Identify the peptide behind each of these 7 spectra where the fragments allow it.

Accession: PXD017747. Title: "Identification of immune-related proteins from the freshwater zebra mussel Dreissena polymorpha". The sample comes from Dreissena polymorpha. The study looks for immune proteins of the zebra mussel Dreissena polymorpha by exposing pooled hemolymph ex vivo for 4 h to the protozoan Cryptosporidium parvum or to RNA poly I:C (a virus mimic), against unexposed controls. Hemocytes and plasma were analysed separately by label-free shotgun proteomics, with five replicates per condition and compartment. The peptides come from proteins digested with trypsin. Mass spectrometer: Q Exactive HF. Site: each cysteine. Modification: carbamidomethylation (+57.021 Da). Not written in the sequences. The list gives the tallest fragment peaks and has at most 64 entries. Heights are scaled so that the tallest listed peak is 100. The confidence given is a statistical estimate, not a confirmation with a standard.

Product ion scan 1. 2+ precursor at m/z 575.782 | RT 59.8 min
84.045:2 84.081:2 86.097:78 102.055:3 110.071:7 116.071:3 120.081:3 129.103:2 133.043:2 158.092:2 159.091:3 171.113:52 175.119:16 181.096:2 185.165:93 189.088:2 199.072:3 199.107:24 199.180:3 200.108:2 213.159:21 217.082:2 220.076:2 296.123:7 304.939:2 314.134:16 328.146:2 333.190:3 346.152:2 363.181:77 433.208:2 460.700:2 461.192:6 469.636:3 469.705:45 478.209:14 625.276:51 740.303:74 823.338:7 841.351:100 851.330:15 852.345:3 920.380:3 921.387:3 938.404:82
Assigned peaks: 175.119 is y1 +R | 363.181 is y3 +GM | 478.209 is y4 +D | 625.276 is y5 +F | 740.303 is y6 +D | 841.351 is y7 +T | 938.404 is y8 +P | 469.705 is y8(2+) | 213.159 is b2 +LV | 158.092 is y1-NH3 | 346.152 is y3-NH3 | 823.338 is y7-H2O | 460.700 is y8-H2O(2+) | 461.192 is y8-NH3(2+) | 185.165 is a2 | 171.113 is int PT-CO | 181.096 is int PT-H2O | 189.088 is int TD-CO | 199.072 is int TD-H2O | 199.107 is int PT | 217.082 is int TD | 296.123 is int PTD-H2O | 314.134 is int PTD | 86.097 is L/I immonium | 120.081 is F immonium
Putative peptide: LVPTDFDGMR
Match probability: 0.75

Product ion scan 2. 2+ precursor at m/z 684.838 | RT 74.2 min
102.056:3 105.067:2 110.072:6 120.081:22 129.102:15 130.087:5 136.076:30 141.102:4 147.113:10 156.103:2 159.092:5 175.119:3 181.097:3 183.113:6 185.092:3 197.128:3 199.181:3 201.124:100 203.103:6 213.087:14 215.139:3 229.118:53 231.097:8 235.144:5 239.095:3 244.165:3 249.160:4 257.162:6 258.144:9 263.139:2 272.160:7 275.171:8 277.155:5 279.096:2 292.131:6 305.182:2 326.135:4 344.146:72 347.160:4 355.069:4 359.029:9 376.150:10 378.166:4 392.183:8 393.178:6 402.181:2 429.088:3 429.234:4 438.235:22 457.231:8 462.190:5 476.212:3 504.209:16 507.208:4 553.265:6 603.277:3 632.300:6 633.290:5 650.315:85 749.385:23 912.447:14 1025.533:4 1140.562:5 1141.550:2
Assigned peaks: 147.113 is y1 +K | 275.171 is y2 +Q | 438.235 is y3 +Y | 553.265 is y4 +D | 650.315 is y5 +P | 749.385 is y6 +V | 912.447 is y7 +Y | 1025.533 is y8 +L | 1140.562 is y9 +D | 229.118 is b2 +DL | 344.146 is b3 +D | 457.231 is b4 +L | 129.102 is y1-H2O | 130.087 is y1-NH3 | 257.162 is y2-H2O | 258.144 is y2-NH3 | 632.300 is y5-H2O | 633.290 is y5-NH3 | 326.135 is b3-H2O | 201.124 is a2 | 429.234 is a4 | 185.092 is int PD-CO | 197.128 is int VP | 213.087 is int PD | 235.144 is int YV-CO | 249.160 is int LY-CO | 263.139 is int YV | 277.155 is int LY | 279.096 is int DY | 292.131 is int YQ | 376.150 is int PDY | 392.183 is int DLY | 504.209 is int PDYQ | 136.076 is Y immonium
Putative peptide: DLDLYVPDYQK
Match probability: 0.75

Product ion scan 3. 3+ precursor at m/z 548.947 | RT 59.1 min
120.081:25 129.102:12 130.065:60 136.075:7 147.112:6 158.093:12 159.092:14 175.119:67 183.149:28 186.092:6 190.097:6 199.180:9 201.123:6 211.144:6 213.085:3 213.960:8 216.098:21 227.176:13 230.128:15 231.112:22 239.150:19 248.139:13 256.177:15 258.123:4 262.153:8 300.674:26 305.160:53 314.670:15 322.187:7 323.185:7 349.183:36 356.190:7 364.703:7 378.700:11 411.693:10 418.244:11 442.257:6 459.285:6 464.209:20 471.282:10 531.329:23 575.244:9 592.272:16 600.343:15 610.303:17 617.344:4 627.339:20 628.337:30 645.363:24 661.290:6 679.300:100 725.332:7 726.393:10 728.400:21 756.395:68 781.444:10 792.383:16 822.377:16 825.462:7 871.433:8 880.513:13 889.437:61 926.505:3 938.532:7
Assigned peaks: 175.119 is y1 +R | 262.153 is y2 +S | 349.183 is y3 +S | 464.209 is y4 +D | 592.272 is y5 +Q | 679.300 is y6 +S | 792.383 is y7 +L | 889.437 is y8 +P | 256.177 is b2 +VR | 442.257 is b3 +W | 628.337 is b4 +W | 314.670 is b4(2+) | 756.395 is b5 +Q | 378.700 is b5(2+) | 158.093 is y1-NH3 | 575.244 is y5-NH3 | 661.290 is y6-H2O | 871.433 is y8-H2O | 239.150 is b2-NH3 | 120.081 is b2-NH3(2+) | 600.343 is a4 | 728.400 is a5 | 183.149 is int PL-CO | 201.123 is int LS | 211.144 is int PL | 216.098 is int SQ | 159.092 is W immonium
Putative peptide: VRWWQPLSQDSSR
Match probability: 0.75

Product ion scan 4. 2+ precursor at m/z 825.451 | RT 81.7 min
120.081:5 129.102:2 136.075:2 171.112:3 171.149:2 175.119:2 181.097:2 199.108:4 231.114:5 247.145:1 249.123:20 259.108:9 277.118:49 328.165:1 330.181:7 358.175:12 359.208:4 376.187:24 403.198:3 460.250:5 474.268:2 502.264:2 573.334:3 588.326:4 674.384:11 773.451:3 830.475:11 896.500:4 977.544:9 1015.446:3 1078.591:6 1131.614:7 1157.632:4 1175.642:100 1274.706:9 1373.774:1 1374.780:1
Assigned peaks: 175.119 is y1 +R | 674.384 is y6 | 773.451 is y7 +V | 830.475 is y8 +G | 977.544 is y9 +F | 1078.591 is y10 +T | 1175.642 is y11 +P | 588.326 is y11(2+) | 1274.706 is y12 +V | 1373.774 is y13 +V | 277.118 is b2 +EF | 376.187 is b3 +V | 1157.632 is y11-H2O | 259.108 is b2-H2O | 358.175 is b3-H2O | 249.123 is a2 | 171.112 is int PT-CO | 181.097 is int PT-H2O | 199.108 is int PT | 247.145 is int FV | 403.198 is int PTFG | 502.264 is int PTFGV | 120.081 is F immonium | 1374.780 is y13 M+1
Putative peptide: EFVVPTFGVEIVTGR
Match probability: 0.75

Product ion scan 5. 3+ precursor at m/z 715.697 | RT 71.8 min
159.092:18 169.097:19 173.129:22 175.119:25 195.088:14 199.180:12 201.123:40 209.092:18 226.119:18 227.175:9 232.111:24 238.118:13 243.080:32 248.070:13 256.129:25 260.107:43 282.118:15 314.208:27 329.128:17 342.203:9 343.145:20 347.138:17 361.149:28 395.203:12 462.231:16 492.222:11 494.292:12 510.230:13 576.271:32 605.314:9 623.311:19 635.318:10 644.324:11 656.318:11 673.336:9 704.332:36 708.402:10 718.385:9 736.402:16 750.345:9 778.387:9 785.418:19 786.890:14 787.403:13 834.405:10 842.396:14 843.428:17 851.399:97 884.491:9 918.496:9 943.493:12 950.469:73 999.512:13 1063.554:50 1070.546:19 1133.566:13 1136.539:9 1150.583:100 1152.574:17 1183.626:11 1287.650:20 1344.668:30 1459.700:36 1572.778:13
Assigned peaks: 175.119 is y1 +R | 462.231 is y4 +TGE | 576.271 is y5 +N | 704.332 is y6 +Q | 851.399 is y7 +F | 950.469 is y8 +V | 1063.554 is y9 +L | 1150.583 is y10 +S | 1287.650 is y11 +H | 644.324 is y11(2+) | 1344.668 is y12 +G | 1459.700 is y13 +D | 1572.778 is y14 +L | 786.890 is y14(2+) | 843.428 is y15(2+) +L | 943.493 is y17(2+) +SL | 260.107 is b2 +VC | 347.138 is b3 +S | 785.418 is b14(2+) | 1133.566 is y10-NH3 | 635.318 is y11-H2O(2+) | 778.387 is y14-NH3(2+) | 329.128 is b3-H2O | 232.111 is a2 | 173.129 is int SL-CO | 195.088 is int GH | 199.180 is int LL-CO | 201.123 is int SL | 227.175 is int LL | 248.070 is int CS | 282.118 is int GHS | 314.208 is int SLL | 342.203 is int LLD | 395.203 is int GHSL
Putative peptide: VCSLLLDGHSLVFQNTGER
Match probability: 0.75

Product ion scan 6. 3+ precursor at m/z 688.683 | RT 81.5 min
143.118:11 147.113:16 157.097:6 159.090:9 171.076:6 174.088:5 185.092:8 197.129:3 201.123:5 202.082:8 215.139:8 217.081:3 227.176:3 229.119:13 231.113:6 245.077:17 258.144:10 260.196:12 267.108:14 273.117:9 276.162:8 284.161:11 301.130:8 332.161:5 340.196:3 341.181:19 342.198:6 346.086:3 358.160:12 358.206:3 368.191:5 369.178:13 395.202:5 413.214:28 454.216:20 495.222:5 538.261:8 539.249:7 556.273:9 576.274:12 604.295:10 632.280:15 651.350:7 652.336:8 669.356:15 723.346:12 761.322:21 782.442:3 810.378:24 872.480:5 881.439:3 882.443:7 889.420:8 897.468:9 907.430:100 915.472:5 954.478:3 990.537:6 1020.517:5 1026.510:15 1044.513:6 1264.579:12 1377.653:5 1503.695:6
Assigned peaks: 147.113 is y1 +K | 413.214 is y3 +HE | 576.274 is y4 +Y | 723.346 is y5 +F | 810.378 is y6 +S | 907.430 is y7 +P | 454.216 is y7(2+) | 1020.517 is y8 +I | 1264.579 is y10 +DE | 1377.653 is y11 +L | 273.117 is b3 +QSG | 915.472 is b9 | 1044.513 is b10 +E | 258.144 is y2-H2O | 395.202 is y3-H2O | 889.420 is y7-H2O | 368.191 is b4-H2O | 369.178 is b4-NH3 | 556.273 is b6-H2O | 669.356 is b7-H2O | 782.442 is b8-H2O | 897.468 is b9-H2O | 1026.510 is b10-H2O | 157.097 is int PS-CO | 185.092 is int PS | 197.129 is int TL-H2O | 201.123 is int IS | 215.139 is int TL | 217.081 is int DE-CO | 227.176 is int LL | 229.119 is int LD | 245.077 is int DE | 267.108 is int HE | 301.130 is int YH | 332.161 is int PSF | 342.198 is int LLD | 358.160 is int LDE | 495.222 is int PSFY | 632.280 is int PSFYH | 761.322 is int PSFYHE
Putative peptide: QSGISTLLDEIPSFYHEK
Match probability: 0.75

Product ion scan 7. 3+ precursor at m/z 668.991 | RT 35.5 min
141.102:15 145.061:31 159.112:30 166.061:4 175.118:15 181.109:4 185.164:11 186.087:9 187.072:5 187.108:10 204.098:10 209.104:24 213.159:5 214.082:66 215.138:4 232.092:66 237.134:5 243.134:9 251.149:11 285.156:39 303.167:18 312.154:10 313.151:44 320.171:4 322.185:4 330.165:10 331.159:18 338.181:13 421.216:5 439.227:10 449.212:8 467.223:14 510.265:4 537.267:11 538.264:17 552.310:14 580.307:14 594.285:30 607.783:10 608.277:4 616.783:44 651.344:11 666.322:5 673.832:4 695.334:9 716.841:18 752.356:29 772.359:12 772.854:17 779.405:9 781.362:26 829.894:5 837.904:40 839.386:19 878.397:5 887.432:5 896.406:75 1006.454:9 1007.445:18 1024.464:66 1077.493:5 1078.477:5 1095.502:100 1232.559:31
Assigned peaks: 175.118 is y1 +R | 537.267 is y5 | 594.285 is y6 +G | 695.334 is y7 +T | 752.356 is y8 +G | 839.386 is y9 +S | 896.406 is y10 +G | 1024.464 is y11 +Q | 1095.502 is y12 +A | 1232.559 is y13 +H | 616.783 is y13(2+) | 716.841 is y15(2+) +SL | 781.362 is y16(2+) +E | 837.904 is y17(2+) +I | 887.432 is y18(2+) +V | 145.061 is b2 +SG | 232.092 is b3 +S | 331.159 is b4 +V | 878.397 is y10-H2O | 1006.454 is y11-H2O | 1007.445 is y11-NH3 | 1077.493 is y12-H2O | 1078.477 is y12-NH3 | 607.783 is y13-H2O(2+) | 608.277 is y13-NH3(2+) | 772.359 is y16-H2O(2+) | 772.854 is y16-NH3(2+) | 214.082 is b3-H2O | 313.151 is b4-H2O | 204.098 is a3 | 303.167 is a4 | 159.112 is int SV-CO | 181.109 is int HA-CO | 185.164 is int VI-CO | 186.087 is int QG | 187.108 is int SV | 209.104 is int HA | 213.159 is int VI | 215.138 is int IE-CO | 243.134 is int IE | 251.149 is int LH | 312.154 is int IES-H2O | 320.171 is int SLH-H2O | 322.185 is int LHA | 330.165 is int IES | 338.181 is int SLH | 467.223 is int ESLH
Putative peptide: SGSVIESLHAQGSGTGSSSTR
Match probability: 0.75